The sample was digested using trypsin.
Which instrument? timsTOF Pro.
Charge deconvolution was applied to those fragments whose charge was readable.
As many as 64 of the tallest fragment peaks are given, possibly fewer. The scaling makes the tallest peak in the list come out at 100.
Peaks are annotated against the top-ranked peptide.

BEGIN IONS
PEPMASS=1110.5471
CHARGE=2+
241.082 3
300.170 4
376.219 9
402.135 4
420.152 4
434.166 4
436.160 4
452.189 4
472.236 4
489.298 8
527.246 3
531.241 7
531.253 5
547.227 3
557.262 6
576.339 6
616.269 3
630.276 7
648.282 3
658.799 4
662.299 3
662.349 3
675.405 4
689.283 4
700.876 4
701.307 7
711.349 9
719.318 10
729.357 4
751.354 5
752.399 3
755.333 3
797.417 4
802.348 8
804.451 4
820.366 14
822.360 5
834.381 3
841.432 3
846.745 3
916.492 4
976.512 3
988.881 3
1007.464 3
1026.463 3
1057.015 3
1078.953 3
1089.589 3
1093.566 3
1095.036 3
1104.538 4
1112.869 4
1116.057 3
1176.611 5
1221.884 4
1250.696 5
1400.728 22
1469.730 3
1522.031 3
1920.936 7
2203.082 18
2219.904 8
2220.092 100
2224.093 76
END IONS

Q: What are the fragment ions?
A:
376.219  y3
489.298  y4
576.339  y5
675.405  y6
804.451  y7
1400.728  y12
700.876  y12++
1920.936  y17
300.170  b2
547.227  b4
648.282  b5
719.318  b6
820.366  b7
630.276  b5-H2O
701.307  b6-H2O
802.348  b7-H2O
2220.092  precursor
420.152  SC(cam)TA internal

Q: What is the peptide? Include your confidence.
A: WLSC(cam)TATPQIEEEVSLTQK
Chance of being right: 99%

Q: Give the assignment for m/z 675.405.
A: mz=675.405; ion=y6; description=the last 6 residues (VSLTQK), charge 1+

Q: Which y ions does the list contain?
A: y3, y4, y5, y6, y7, y12 and y17.

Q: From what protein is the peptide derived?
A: Nuclear pore complex protein Nup98-Nup96 (NUP98, P52948), residues 1309 to 1327.